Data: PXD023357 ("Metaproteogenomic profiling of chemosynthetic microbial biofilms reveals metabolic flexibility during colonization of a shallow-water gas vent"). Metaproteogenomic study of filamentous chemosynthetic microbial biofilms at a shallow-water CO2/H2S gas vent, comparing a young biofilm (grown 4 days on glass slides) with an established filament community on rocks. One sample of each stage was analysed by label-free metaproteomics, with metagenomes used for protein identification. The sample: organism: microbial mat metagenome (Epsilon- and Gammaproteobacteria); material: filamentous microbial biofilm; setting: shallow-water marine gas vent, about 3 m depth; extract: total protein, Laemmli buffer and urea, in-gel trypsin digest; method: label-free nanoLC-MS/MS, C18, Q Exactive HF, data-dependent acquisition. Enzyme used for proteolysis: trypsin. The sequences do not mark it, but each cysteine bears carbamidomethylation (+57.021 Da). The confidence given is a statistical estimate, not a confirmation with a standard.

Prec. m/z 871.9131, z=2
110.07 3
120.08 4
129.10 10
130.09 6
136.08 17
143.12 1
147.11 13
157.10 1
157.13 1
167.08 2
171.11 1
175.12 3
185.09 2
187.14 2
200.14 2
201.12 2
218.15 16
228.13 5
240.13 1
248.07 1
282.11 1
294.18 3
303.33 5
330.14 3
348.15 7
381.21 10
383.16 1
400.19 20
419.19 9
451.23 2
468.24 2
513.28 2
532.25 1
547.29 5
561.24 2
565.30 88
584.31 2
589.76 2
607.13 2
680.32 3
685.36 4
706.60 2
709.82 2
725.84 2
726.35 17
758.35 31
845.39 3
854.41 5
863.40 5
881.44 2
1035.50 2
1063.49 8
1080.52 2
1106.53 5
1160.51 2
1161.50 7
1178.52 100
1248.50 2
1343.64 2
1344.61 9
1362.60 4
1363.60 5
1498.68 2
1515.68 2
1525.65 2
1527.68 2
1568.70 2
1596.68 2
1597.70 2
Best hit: RAGDIATCFADPSYAK (confidence 0.99)
PTMs: only the fixed ones
Calculated monoisotopic mass: 1741.8094 Da
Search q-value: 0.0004
Neutral mass: 1741.812 Da
Fragment annotation: 147.11 = y1+ +K; 218.15 = y2+ +A; 381.21 = y3+ +Y; 468.24 = y4+ +S; 565.30 = y5+ +P; 680.32 = y6+ +D; 1343.64 = y12+; 1515.68 = y14+ +GD; 758.35 = y14++; 400.19 = b4+; 513.28 = b5+ +I; 584.31 = b6+ +A; 685.36 = b7+ +T; 845.39 = b8+ +C; 1063.49 = b10+ +FA; 532.25 = b10++; 1178.52 = b11+ +D; 589.76 = b11++; 1362.60 = b13+ +PS; 1525.65 = b14+ +Y; 129.10 = y1-H2O+; 130.09 = y1-NH3+; 200.14 = y2-H2O+; 201.12 = y2-NH3+; 547.29 = y5-H2O+; 1568.70 = y15-H2O+; 383.16 = b4-NH3+; 1160.51 = b11-H2O+; 1161.50 = b11-NH3+; 1344.61 = b13-H2O+; 1035.50 = a10+; 863.40 = p-NH3++; 157.10 = internal PS-CO; 167.08 = internal PS-H2O; 185.09 = internal PS; 330.14 = internal PSY-H2O; 348.15 = internal PSY; 419.19 = internal PSYA; 120.08 = imm F; 136.08 = imm Y; 1363.60 = b13+ isotope